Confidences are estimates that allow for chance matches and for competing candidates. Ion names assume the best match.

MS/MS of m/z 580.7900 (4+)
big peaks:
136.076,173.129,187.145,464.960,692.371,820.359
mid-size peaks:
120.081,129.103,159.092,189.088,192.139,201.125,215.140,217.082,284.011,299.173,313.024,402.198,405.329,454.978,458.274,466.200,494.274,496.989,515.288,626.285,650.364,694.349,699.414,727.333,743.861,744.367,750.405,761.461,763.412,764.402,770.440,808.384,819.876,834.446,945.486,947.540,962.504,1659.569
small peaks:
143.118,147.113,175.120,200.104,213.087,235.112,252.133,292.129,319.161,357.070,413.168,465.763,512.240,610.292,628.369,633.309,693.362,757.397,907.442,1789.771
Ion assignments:
129.103 → y1-H2O
136.076 → Y immonium
147.113 → y1
173.129 → a2
200.104 → internal-GAA
201.125 → b2
292.129 → internal-AYG
299.173 → internal-AVQ
319.161 → y3
402.198 → y4-CH4SO
413.168 → internal-PDEA
466.200 → y4
512.240 → internal-PDEAV
515.288 → y5-CH4SO
628.369 → y6-CH4SO
692.371 → y6
699.414 → y7-CH4SO
727.333 → b7
763.412 → y7
808.384 → b8-H2O
834.446 → y8
945.486 → y9-NH3
962.504 → y9
Best match: SINPDEAVAYGAAVQAAILM(+15.99)GDK
Reliability: probable
Runners-up: none in contention
Mods: oxidation on M20
Precursor error: -4.6 ppm
Explained intensity: 46%
Observed mass: 2319.131 Da
Residues the ladder does not order: S1-I2, N3-A7, V8-V14, G21-D22

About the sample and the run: The sample comes from Homo sapiens. Protease for the digest: trypsin. Tandem mass spectra were obtained by HCD.